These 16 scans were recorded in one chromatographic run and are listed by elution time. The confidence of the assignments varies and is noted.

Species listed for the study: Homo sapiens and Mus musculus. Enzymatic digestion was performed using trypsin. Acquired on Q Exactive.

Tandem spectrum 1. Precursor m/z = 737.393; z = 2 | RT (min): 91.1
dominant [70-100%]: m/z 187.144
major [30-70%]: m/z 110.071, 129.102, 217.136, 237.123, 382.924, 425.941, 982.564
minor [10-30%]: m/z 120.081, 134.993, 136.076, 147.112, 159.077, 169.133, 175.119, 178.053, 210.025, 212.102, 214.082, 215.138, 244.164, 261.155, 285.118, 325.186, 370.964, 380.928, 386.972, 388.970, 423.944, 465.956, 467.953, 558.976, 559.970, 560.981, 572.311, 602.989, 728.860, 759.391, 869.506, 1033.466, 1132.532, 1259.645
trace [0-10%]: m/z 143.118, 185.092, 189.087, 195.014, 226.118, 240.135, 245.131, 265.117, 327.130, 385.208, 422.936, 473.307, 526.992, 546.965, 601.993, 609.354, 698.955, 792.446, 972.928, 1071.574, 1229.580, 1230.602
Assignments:
- 261.155: y2 +KN
- 473.307: y4 +LV
- 869.506: y8
- 1071.574: y10 +SD
- 1259.645: y12 +ST
- 215.138: b2 +TI
- 385.208: b4-H2O
- 187.144: a2
Peptide call: TISTSDPAEVLVKN - 75%

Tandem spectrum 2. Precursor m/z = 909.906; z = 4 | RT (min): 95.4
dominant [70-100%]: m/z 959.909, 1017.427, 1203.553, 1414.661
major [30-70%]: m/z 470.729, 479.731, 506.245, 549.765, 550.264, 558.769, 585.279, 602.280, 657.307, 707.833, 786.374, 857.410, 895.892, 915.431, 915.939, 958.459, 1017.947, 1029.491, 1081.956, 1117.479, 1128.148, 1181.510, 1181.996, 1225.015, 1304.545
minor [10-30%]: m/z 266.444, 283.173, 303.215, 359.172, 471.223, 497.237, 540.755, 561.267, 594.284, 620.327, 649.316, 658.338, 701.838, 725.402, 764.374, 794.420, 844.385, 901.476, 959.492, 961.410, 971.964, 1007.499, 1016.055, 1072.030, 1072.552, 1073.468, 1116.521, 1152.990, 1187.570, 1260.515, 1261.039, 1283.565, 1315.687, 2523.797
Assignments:
- 786.374: y7
- 958.459: b9
- 479.731: b9++
- 1283.565: b23++
Peptide call: RPLSC(cam)DAASQAGSNYPRC(cam)WNC(cam)GGPWGPGREDR via the M+2 peak - 45%

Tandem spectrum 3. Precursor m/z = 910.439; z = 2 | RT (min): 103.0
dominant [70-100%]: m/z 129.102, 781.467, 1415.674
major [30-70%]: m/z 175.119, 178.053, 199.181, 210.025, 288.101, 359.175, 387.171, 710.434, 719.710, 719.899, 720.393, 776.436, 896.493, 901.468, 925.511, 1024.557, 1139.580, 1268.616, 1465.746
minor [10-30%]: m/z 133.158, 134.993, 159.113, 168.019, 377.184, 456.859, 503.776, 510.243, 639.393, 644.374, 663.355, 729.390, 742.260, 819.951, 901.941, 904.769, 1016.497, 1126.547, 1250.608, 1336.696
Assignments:
- 175.119: y1 +R
- 639.393: y5
- 710.434: y6 +A
- 781.467: y7 +A
- 896.493: y8 +N(deam)
- 1024.557: y9 +Q
- 1139.580: y10 +D
- 1268.616: y11 +E
- 503.776: y9-H2O++
- 1250.608: y11-H2O
- 288.101: b3-H2O
- 387.171: b4-H2O
Peptide call: MSSVFEDQN(deam)AATHLIR - 99%

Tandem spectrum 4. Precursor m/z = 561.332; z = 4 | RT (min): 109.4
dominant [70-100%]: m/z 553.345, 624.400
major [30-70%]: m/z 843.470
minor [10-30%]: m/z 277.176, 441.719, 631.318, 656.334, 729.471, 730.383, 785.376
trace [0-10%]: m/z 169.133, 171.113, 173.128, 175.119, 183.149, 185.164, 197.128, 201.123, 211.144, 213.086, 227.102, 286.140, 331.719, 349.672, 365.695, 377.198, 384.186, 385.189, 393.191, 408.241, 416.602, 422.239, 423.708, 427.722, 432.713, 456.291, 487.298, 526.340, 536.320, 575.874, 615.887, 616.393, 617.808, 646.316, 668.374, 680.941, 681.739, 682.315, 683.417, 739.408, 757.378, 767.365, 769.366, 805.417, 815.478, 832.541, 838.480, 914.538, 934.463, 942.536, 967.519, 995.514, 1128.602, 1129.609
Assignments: -
Peptide call: unassigned

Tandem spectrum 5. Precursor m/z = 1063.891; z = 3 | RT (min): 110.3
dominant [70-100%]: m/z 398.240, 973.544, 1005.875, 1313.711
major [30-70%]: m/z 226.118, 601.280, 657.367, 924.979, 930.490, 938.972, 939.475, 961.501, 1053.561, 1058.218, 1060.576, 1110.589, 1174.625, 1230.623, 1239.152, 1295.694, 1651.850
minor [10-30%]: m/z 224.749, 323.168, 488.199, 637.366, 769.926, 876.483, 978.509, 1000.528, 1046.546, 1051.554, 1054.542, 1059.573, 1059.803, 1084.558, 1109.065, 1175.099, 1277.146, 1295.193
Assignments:
- 398.240: y4
- 637.366: y7 +PAA
- 876.483: y10 +PAA
- 973.544: y11 +P
- 1060.576: y12 +S
- 1313.711: y15 +PGV
- 657.367: y15++
- 769.926: y17++ +PQ
- 1053.561: y23++
- 1174.625: y25++ +EL
- 1295.193: y27++ +LQ
- 488.199: b5
- 601.280: b6 +I
- 1084.558: b10
- 1651.850: b16
- 938.972: b18++ +PQ
- 1109.065: b22++
- 1277.146: b26++
- 1295.694: y15-H2O
- 978.509: b19-H2O++
- 1058.218: p-NH3+++
- 226.118: int PQ
- 939.475: b18++ iso1
Peptide call: SSPSEILQELGKGSTHPQPGVSPPAAPAAPGPK - 90%

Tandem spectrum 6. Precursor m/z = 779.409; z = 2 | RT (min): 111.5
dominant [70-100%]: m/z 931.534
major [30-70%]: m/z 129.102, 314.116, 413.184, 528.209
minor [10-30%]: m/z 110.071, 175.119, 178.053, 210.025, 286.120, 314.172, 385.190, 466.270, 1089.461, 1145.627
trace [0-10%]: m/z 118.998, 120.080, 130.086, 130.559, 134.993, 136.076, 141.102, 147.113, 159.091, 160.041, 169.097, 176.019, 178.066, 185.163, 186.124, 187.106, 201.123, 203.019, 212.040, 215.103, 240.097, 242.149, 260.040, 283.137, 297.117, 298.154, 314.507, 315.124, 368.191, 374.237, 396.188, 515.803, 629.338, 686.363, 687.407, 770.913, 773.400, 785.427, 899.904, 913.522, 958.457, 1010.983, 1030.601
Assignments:
- 147.113: y1 +K
- 374.237: y4 +AGV
- 687.407: y8
- 931.534: y10 +PF
- 466.270: y10++
- 1030.601: y11 +V
- 515.803: y11++
- 1145.627: y12 +D
- 314.116: b3 +C(pyrocam)AV
- 413.184: b4 +V
- 528.209: b5 +D
- 129.102: y1-H2O
- 130.086: y1-NH3
- 286.120: a3
- 385.190: a4
- 187.106: int VD-CO
- 215.103: int VD
- 314.172: int VVD
- 120.080: imm(F)
Peptide call: C(pyrocam)AVVDVPFGGAKAGVK - 40%

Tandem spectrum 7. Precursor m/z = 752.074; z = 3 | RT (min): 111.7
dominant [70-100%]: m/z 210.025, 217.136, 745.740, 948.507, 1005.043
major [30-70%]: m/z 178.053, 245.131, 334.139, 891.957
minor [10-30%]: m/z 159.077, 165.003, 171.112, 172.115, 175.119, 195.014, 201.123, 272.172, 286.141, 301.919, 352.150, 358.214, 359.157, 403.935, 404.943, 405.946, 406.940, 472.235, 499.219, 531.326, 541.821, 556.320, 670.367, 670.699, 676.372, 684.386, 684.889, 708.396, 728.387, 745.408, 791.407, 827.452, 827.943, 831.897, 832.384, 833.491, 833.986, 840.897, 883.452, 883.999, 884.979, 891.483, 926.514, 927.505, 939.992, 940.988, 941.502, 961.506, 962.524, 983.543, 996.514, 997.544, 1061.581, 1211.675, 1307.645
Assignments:
- 926.514: y7
- 827.452: y13++
- 891.957: y14++ +E
- 948.507: y15++ +I
- 1005.043: y16++ +L
- 670.367: y16+++
- 1061.581: y17++ +L
- 245.131: b2 +ML
- 358.214: b3 +L
- 883.452: y14-NH3++
- 939.992: y15-NH3++
- 996.514: y16-NH3++
- 217.136: a2
- 745.740: p-H2O+++
- 201.123: int TV
- 670.699: y16+++ iso1
Peptide call: MLLIENLRESQPYRYTVK via the M+1 peak - 90%

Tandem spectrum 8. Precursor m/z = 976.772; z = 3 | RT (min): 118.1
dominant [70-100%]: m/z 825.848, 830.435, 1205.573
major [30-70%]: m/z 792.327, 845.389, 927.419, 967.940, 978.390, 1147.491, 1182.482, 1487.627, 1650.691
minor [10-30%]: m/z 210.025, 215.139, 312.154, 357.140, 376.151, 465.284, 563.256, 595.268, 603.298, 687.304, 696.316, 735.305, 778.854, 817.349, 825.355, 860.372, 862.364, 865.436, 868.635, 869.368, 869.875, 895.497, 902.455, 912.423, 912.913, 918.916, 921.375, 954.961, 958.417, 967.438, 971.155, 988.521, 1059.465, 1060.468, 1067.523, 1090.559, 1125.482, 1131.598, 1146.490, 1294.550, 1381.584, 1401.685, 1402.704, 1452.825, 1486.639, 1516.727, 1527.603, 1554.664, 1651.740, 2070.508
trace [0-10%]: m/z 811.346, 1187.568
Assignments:
- 563.256: y4
- 735.305: y6 +GD
- 792.327: y7 +G
- 921.375: y8 +E
- 978.390: y9 +G
- 1125.482: y10 +F
- 1182.482: y11 +G
- 1527.603: y14 +DTE
- 862.364: y16++ +PV
- 830.435: b8
- 1090.559: b10 +PY
- 1205.573: b11 +D
- 603.298: b11++
- 1401.685: b13 +PV
- 1516.727: b14 +D
- 1187.568: b11-H2O
- 967.438: b18-NH3++
- 1060.468: b20-NH3++
- 312.154: int DPV
- 376.151: int PYD
- 967.940: b18-NH3++ iso1
Peptide call: SSSLGRELPYDPVDTEGFGEGGDMQER - 90%

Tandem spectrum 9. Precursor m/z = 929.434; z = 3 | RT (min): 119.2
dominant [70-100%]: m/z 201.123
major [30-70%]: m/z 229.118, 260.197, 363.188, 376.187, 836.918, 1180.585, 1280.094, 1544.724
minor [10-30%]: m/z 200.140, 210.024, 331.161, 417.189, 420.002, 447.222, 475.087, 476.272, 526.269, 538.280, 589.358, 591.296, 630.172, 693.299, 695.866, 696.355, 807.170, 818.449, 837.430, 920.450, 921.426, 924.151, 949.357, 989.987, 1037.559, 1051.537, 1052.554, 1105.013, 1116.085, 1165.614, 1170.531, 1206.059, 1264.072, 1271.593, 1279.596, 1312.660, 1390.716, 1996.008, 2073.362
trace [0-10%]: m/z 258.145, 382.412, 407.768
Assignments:
- 260.197: y2 +LK
- 538.280: y4 +YD
- 1051.537: y9
- 526.269: y9++
- 1180.585: y10 +E
- 1390.716: y12 +PI
- 695.866: y12++
- 989.987: y17++
- 1105.013: y19++ +DD
- 1170.531: y20++ +M
- 1206.059: y21++ +A
- 1279.596: y22++ +F
- 229.118: b2 +DI
- 376.187: b3 +F
- 447.222: b4 +A
- 693.299: b6 +MD
- 201.123: a2
- 200.140: int AK
- 331.161: int DKS
- 1280.094: y22++ iso1
Peptide call: DIFAMDDKSEN(deam)EPIENEAAKYDLK - 85%

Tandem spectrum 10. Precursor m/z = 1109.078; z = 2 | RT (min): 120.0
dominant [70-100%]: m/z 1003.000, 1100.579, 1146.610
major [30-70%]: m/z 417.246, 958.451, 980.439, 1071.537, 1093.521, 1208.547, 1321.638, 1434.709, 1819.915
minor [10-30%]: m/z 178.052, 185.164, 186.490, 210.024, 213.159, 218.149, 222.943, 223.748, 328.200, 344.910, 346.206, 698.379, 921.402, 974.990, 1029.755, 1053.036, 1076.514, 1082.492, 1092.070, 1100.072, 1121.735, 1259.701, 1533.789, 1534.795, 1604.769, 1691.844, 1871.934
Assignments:
- 218.149: y2 +AK
- 346.206: y3 +Q
- 417.246: y4 +A
- 958.451: y10
- 1071.537: y11 +L
- 1208.547: y12 +D(na)
- 1321.638: y13 +L
- 1434.709: y14 +L
- 1533.789: y15 +V
- 1691.844: y17 +SA
- 1819.915: y19 +GA
- 1003.000: y21++ +GQ
- 213.159: b2 +LV
- 1146.610: b12
- 1259.701: b13 +L
- 1871.934: b20
- 328.200: y3-H2O
- 185.164: a2
- 1100.072: p-H2O++
- 1100.579: p-NH3++
- 1534.795: y15 iso1
Peptide call: LVGQGASAVLLDLPNSGGEAQAK and a sodium ion in place of a proton (+21.982 Da), position not fixed by the fragments - 90%

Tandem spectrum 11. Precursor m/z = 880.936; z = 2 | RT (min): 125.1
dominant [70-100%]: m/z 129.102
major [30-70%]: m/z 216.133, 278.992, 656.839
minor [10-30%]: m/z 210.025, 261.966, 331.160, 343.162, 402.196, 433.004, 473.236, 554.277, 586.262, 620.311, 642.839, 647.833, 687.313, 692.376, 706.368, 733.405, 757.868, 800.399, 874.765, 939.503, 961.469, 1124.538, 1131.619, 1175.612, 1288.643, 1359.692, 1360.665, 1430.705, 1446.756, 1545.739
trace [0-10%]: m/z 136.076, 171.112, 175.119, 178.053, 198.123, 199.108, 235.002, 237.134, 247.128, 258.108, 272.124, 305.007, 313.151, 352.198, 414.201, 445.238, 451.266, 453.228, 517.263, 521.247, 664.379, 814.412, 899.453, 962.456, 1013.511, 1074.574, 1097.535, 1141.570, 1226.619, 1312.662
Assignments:
- 247.128: y2 +LD
- 586.262: y5 +HVC
- 687.313: y6 +T
- 800.399: y7 +L
- 899.453: y8 +V
- 1013.511: y9 +N
- 1141.570: y10 +Q
- 1288.643: y11 +F
- 1359.692: y12 +A
- 1430.705: y13 +A
- 1545.739: y14 +D
- 216.133: b2 +SK
- 331.160: b3 +D
- 402.196: b4 +A
- 473.236: b5 +A
- 620.311: b6 +F
- 961.469: b9 +QNV
- 1074.574: b10 +L
- 1175.612: b11 +T
- 1312.662: b12 +H
- 656.839: b12++
- 706.368: b13++ +V
- 757.868: b14++ +C
- 814.412: b15++ +L
- 1124.538: y10-NH3
- 198.123: b2-H2O
- 199.108: b2-NH3
- 313.151: b3-H2O
- 647.833: b12-H2O++
- 445.238: a5
- 237.134: int HV
- 258.108: int DAA
- 352.198: int LTH
- 451.266: int VLTH
- 453.228: int HVCL
Peptide call: SKDAAFQNVLTHVCLD - 99%

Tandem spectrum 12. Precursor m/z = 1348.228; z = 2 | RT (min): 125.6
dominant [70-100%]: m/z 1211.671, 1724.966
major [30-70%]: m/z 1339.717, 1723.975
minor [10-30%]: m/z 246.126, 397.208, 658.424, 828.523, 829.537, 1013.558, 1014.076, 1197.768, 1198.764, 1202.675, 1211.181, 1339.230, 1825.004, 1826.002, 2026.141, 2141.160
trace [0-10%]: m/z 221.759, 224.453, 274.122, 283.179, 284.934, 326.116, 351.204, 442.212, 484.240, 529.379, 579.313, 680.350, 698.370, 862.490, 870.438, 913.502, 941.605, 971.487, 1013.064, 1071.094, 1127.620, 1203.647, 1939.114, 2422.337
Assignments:
- 529.379: y4
- 658.424: y5 +E
- 828.523: y7 +GI
- 941.605: y8 +I
- 1197.768: y10 +QK
- 1724.966: y15
- 1826.002: y16 +T
- 913.502: y16++
- 1939.114: y17 +L
- 2026.141: y18 +S
- 1013.558: y18++
- 2141.160: y19 +D
- 1071.094: y19++
- 1127.620: y20++ +L
- 2422.337: y22 +PA
- 1211.671: y22++
- 274.122: b2 +C(cam)I
- 442.212: b4 +PA
- 870.438: b8
- 971.487: b9 +T
- 1202.675: y22-H2O++
- 246.126: a2
- 1339.230: p-H2O++
- 1339.717: p-NH3++
- 397.208: int PALD
- 484.240: int PALDS
- 1198.764: y10 iso1
Peptide call: C(cam)IPALDSLTPAN(deam)EDQKIGIEIIKR - 85%; or C(cam)IPALDSLTPANEDQ(deam)KIGIEIIKR - 10%
Same sequence; the site is what is uncertain.

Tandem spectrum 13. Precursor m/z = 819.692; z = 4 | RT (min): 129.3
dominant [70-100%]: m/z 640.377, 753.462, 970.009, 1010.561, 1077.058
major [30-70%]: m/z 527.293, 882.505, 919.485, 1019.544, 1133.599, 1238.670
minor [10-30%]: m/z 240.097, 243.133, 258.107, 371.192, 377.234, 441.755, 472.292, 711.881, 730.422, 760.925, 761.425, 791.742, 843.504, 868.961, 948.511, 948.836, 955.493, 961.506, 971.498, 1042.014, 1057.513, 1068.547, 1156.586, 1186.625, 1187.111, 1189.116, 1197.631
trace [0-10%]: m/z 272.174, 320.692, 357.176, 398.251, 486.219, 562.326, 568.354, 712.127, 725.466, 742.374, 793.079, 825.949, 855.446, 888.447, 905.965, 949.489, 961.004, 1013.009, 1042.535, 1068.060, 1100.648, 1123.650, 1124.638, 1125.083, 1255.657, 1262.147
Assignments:
- 711.881: y13++
- 761.425: y14++ +V
- 243.133: b2 +IQ(deam)
- 1124.638: b10
Peptide call: IQ(deam)VNDLLVEVDGTSLVGVTQSFAASVLRNTK via the M+1 peak - 20%; or IQVN(deam)DLLVEVDGTSLVGVTQSFAASVLRNTK via the M+1 peak - 10%

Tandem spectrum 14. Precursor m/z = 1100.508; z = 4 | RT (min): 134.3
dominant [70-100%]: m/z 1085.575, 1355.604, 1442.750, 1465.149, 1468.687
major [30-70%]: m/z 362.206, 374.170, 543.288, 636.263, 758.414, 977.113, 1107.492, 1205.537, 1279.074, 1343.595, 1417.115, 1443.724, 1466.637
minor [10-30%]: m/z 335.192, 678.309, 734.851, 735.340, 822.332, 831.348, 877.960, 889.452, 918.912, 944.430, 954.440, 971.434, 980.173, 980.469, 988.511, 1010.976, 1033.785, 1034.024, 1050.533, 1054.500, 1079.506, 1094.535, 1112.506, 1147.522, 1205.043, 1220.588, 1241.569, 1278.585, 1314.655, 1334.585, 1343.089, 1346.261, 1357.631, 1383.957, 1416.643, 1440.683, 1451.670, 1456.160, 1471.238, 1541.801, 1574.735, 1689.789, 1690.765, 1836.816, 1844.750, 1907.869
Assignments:
- 335.192: y3 +STK
- 758.414: y7
- 889.452: y8 +M
- 988.511: y9 +V
- 1085.575: y10 +P
- 543.288: y10++
- 1314.655: y12 +ND
- 1574.735: y14 +ME
- 1689.789: y15 +D
- 1836.816: y16 +F
- 918.912: y16++
- 1907.869: y17 +A
- 954.440: y17++
- 1010.976: y18++ +L
- 1054.500: y19++ +S
- 1147.522: y21++ +AD
- 1205.043: y22++ +D
- 1278.585: y23++ +F
- 1343.089: y24++ +E
- 1416.643: y25++ +F
- 1465.149: y26++ +P
- 977.113: y26+++
- 362.206: b3 +TFL
- 1241.569: b10
- 1355.604: b11 +N
- 678.309: b11++
- 1468.687: b12 +I
- 734.851: b12++
- 1383.957: b36+++
- 1334.585: y24-NH3++
- 1456.160: y26-H2O++
- 1451.670: b12-NH3
- 1079.506: b18-NH3++
- 374.170: int PFE
- 636.263: int PFEFD
- 1205.537: y22++ iso1
- 1343.595: y24++ iso1
Peptide call: TFLYSEEQKDNIPFEFDADSLAFDMENDPVMGTHKSTK via the M+2 peak - 99%

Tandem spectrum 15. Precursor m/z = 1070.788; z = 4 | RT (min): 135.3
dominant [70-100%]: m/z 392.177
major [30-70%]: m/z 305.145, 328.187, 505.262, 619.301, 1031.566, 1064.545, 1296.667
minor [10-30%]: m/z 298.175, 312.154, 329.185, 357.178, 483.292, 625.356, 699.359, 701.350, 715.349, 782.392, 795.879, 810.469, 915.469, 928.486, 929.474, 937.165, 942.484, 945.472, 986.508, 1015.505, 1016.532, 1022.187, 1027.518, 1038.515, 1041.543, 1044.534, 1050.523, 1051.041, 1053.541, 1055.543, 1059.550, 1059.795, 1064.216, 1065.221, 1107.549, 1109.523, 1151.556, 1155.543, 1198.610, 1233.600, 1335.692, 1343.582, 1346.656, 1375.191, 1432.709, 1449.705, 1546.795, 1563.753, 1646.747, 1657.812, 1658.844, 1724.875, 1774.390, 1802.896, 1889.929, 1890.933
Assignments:
- 305.145: y3 +SAQ
- 392.177: y4 +S
- 505.262: y5 +I
- 619.301: y6 +N
- 1546.795: y14
- 328.187: b3 +VID
- 625.356: b6 +PVT
- 810.469: b8 +GK
- 1296.667: b13
- 699.359: b14++ +T
- 1802.896: b17 +YLE
- 1889.929: b18 +S
- 945.472: b18++
- 1774.390: b33++
- 1657.812: y15-NH3
- 1432.709: y26-H2O++
- 1041.543: b20-H2O++
- 298.175: int PVT
- 312.154: int DPV
- 357.178: int ELN
- 483.292: int PVTGK
- 1890.933: b18 iso1
Peptide call: VIDPVTGKPC(cam)AGTTYLESPLSSETTQLSKN(deam)LEELNISSAQ via the M+1 peak - 70%; or VIDPVTGKPC(cam)AGTTYLESPLSSETTQLSKNLEELNISSAQ via the M+2 peak - 15%
Deamidation and a 13C precursor both add about 1 Da.

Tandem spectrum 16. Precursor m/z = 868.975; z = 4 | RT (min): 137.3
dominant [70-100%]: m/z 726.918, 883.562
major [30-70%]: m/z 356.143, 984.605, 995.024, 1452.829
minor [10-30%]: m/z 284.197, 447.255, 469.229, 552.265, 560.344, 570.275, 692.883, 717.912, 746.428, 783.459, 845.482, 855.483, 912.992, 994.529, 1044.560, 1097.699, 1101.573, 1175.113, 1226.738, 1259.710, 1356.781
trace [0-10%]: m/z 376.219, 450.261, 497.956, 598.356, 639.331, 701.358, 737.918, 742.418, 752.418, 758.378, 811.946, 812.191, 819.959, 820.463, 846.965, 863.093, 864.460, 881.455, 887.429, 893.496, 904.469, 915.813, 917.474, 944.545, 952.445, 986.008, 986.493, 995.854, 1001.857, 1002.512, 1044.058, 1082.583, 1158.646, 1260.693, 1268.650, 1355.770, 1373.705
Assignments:
- 450.261: y7++
- 746.428: y12++
- 497.956: y12+++
- 819.959: y13++ +F
- 855.483: y14++ +A
- 912.992: y15++ +D
- 994.529: y16++ +Y
- 1044.058: y17++ +V
- 1101.573: y18++ +D
- 1175.113: y19++ +F
- 915.813: y22+++ +PLW
- 598.356: b6
- 692.883: b12++
- 742.418: b13++ +V
- 881.455: b15++ +YD
- 737.918: y12-NH3++
- 846.965: y14-NH3++
- 904.469: y15-NH3++
- 986.008: y16-NH3++
- 820.463: y13++ iso1
- 995.024: y16++ iso1
- 1044.560: y17++ iso1
Peptide call: AGVLKEKPLWFDVYDAFPPLREPVFQRPR via the M+2 peak - 90%